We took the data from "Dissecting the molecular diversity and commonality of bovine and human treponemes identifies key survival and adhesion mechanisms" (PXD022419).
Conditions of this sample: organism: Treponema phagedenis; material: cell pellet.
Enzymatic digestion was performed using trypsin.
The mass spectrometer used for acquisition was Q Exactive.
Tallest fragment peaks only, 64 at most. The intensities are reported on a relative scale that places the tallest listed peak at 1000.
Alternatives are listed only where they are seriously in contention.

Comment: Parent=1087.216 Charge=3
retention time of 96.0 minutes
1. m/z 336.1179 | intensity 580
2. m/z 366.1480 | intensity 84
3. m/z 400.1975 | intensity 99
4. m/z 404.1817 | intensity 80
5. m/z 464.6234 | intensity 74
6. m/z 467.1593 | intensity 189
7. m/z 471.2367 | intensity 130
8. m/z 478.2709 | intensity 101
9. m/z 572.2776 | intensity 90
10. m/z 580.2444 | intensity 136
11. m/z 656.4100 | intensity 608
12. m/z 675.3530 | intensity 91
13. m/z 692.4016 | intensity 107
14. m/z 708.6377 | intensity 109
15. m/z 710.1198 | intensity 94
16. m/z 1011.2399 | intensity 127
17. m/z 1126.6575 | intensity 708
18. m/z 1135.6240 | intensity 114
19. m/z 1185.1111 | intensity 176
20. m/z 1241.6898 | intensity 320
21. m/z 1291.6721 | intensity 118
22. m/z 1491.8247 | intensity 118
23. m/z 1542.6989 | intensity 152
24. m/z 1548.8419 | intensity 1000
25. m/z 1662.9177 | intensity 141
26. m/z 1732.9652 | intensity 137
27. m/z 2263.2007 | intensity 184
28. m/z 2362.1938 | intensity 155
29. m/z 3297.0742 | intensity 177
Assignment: DGYMLVDVSEAAEFAIGHIDGSVNIPLGTIR
Reliability: highly likely
Molecular formula: C144H227N37O47S; Explained intensity: 61%; Backbone bonds with an ion: 9 of 30; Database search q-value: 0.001; Source protein: Pyridine nucleotide-disulfide oxidoreductase (FUT82_17000, A0A0B7GSM5); Protein positions: 460-490; Residues whose order the peaks leave open: D1-Y3, V6-F14, A15-I16, H18-I19, G21-I25, P26-R31
Matched peaks: {"656.4100": "y6", "1126.6575": "y11", "1241.6898": "y12", "1491.8247": "y14", "1548.8419": "y15", "1732.9652": "y17", "336.1179": "b3", "467.1593": "b4", "580.2444": "b5"}